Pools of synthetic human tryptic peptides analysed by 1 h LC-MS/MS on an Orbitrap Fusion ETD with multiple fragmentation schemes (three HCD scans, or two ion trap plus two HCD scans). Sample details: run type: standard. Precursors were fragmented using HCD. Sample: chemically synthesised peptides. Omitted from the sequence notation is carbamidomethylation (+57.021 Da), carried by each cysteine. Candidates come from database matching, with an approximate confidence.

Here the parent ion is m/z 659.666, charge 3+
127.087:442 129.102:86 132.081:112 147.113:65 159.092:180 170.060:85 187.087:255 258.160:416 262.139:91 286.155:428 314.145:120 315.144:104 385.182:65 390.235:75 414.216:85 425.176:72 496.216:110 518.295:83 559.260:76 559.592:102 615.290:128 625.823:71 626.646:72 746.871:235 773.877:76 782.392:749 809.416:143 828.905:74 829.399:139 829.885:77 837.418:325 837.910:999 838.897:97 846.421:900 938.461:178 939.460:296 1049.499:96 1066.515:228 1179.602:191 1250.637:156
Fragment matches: y1 147.113; y2 262.139; y3 390.235; y4 518.295; y6 809.416; y7 938.461; y8 1066.515; y9 1179.602; y10 1250.637; y10^2 625.823; y12^2 746.871; y13^2 782.392; y14^2 846.421; y15^2 939.460; y15^3 626.646; b2 286.155; b3 414.216; y1-H2O 129.102; y8-NH3 1049.499; y13-NH3^2 773.877; y14-H2O^2 837.418; y14-NH3^2 837.910; a2 258.160; int. QAN 314.145; int. WQ 315.144; int. ANQA 385.182; immonium W 159.092
Matches: {"VWQANQALQEYQQKDK": 0.99}
PTMs: none; Formula: C87H133N25O28; Monoisotopic mass: 1975.9752 Da; Backbone bonds with an ion: 13 of 15